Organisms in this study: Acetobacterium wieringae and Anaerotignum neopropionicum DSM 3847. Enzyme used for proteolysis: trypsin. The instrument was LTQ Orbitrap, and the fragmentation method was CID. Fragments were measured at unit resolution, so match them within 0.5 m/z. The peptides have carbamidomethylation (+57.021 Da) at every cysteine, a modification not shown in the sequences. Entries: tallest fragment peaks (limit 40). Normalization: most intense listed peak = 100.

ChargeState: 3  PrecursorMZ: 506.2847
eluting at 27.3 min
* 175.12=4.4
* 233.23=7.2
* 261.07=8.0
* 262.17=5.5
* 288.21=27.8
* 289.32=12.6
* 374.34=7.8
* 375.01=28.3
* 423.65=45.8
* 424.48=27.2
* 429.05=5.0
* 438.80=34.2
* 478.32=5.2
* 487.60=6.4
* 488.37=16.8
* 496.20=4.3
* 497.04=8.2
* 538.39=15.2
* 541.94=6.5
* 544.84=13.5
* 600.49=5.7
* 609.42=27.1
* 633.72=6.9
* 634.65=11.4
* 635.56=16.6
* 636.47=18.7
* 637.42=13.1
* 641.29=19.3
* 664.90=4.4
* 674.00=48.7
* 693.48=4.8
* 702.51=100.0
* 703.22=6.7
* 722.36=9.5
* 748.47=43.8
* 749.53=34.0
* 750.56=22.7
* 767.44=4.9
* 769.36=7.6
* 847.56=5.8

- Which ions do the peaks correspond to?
  175.12 y1, 538.39 y4, 748.47 y6, 438.80 y7(2+), 488.37 y8(2+), 544.84 y9(2+), 609.42 y10(2+), 674.00 y11(2+), 702.51 y12(2+), 429.05 b4, 641.29 b6, 769.36 b7, 600.49 y10-H2O(2+), 664.90 y11-H2O(2+), 693.48 y12-H2O(2+), 375.01 y3 or y6(2+)

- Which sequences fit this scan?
  LGEELVKPIYAER
Chance of being right: 0.99

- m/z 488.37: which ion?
  Ion y8(2+) is the peak at m/z 488.37: the last 8 residues (VKPIYAER), charge 2+.

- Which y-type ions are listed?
  y1, y4, y6, y7, y8, y9, y10, y11 and y12.

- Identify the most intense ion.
  m/z 702.51: y12(2+), the last 12 residues (GEELVKPIYAER), charge 2+.

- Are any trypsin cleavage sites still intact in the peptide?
  None.